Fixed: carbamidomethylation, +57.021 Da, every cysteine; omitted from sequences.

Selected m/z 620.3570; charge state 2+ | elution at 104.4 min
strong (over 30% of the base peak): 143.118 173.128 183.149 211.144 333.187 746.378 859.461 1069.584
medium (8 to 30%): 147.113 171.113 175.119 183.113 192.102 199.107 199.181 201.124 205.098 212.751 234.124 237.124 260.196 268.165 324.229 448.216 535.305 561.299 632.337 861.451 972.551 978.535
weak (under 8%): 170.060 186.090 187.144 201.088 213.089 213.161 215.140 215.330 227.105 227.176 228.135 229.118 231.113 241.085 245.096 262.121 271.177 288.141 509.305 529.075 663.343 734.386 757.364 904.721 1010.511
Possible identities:
* AVPLINAIDTGR, confident
Mods: none; Molecular formula: C54H94N16O17; Precursor error: +0.9 ppm; Explained intensity: 69%; Bond coverage: 9 of 11; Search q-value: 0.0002; Protein: COMM domain containing 10 (Commd10, Q68FS9); Position in protein: 18-29; Species: Rattus norvegicus; Measured neutral mass: 1238.699 Da; Order taken from the database: A1-V2, T10-G11
Marked peaks: [(143.12, "a2"), (171.11, "b2"), (175.12, "y1"), (183.15, "internal PL-CO"), (199.18, "internal LI-CO"), (201.12, "internal ID-CO"), (211.14, "internal PL"), (227.18, "internal LI"), (228.14, "internal IN"), (229.12, "internal ID"), (268.17, "b3"), (324.23, "internal PLI"), (333.19, "y3"), (448.22, "y4"), (509.31, "internal PLINA"), (535.31, "y10++"), (561.30, "y5"), (632.34, "y6"), (746.38, "y7"), (859.46, "y8"), (972.55, "y9"), (1069.58, "y10")]

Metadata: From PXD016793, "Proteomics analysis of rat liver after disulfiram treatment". Sample: Rattus norvegicus. Sample details: strain: Sprague-Dawley; material: liver; treatment: none (standard diet alone); dose: 0 mg/kg body weight; medium: standard diet; time: 12 weeks. The enzyme used for digestion was trypsin. The fragmentation method was HCD, and the measurements were made on Q Exactive.